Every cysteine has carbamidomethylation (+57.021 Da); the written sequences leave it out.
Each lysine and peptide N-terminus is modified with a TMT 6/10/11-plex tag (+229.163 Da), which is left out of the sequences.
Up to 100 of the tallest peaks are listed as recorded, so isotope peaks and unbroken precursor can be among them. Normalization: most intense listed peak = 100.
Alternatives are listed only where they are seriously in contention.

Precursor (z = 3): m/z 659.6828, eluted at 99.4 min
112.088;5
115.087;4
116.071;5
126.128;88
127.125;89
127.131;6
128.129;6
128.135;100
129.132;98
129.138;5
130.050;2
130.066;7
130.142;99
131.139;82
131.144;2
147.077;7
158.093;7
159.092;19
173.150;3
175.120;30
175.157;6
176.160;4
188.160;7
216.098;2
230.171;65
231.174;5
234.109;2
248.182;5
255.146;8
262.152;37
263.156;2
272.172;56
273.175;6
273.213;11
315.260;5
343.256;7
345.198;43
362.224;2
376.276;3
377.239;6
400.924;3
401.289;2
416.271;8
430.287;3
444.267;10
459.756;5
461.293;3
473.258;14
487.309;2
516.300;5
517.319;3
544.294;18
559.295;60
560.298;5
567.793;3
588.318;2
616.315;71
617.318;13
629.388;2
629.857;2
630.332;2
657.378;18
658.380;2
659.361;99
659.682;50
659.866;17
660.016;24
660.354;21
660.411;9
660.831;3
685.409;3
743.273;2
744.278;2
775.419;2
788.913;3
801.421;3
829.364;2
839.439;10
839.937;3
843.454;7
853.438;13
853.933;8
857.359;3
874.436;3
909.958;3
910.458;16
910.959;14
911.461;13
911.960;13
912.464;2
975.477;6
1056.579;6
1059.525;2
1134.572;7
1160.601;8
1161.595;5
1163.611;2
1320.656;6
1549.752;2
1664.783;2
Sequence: DQALWSECKEPR
Reliability: 0.99
Other possibilities: n/a
Modified residues: only the fixed ones; Calculated mass: 1976.0191 Da; Precursor error: +3.8 ppm; Backbone bonds with an ion: 9 of 11; Organism: Mus musculus; Order taken from the database: S6-E7, C8-K9
Explained peaks:
112.088: imm R-NH3
126.128: tag reporter
127.125: tag reporter
127.131: tag reporter
128.129: tag reporter
128.135: tag reporter
129.132: tag reporter
129.138: tag reporter
130.142: tag reporter
131.139: tag reporter
131.144: tag reporter
158.093: y1-NH3
159.092: imm W
175.120: y1
230.171: intact tag
231.174: intact tag iso1
255.146: y2-NH3
272.172: y2
273.175: y2 iso1
345.198: b1
459.756: y5++
473.258: b2
516.300: a3
544.294: b3
567.793: y7++
657.378: b4
658.380: b4 iso1
659.682: p+++
660.016: p+++ iso1
660.354: p+++ iso2
788.913: b9++
843.454: b5
853.438: b10++
853.933: b10++ iso1
1059.525: b7
1134.572: y7
1320.656: y8

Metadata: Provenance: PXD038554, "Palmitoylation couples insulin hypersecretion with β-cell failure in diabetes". The biological source of the sample is Mus musculus. The study asks how the depalmitoylation enzyme APT1 (Lypla1) shapes insulin secretion and β-cell failure in diabetes. Palmitoylated proteins were enriched by acyl-resin assisted capture from pancreatic islets of APT1 global knockout mice and profiled by TMT-labelled proteomics to find APT1 substrates, leading to Scamp1. The sample: material: pancreatic islets; extract: acyl-RAC palmitoylated protein enrichment. Digestion protease: trypsin. These spectra were measured on Q Exactive HF.